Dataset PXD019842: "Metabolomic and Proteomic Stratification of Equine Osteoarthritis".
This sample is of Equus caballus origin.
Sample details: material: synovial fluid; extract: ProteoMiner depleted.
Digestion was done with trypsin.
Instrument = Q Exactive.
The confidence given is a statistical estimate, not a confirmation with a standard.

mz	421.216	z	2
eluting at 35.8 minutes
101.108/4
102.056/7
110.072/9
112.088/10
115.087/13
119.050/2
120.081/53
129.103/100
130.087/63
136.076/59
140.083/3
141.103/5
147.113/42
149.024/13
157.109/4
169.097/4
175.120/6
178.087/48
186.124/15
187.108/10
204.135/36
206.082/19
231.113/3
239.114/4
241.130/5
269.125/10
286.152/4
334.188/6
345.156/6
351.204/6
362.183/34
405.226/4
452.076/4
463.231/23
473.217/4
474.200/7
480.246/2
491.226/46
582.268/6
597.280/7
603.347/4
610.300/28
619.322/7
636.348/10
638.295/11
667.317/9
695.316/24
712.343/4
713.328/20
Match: no confident match
Measured neutral mass: 840.417 Da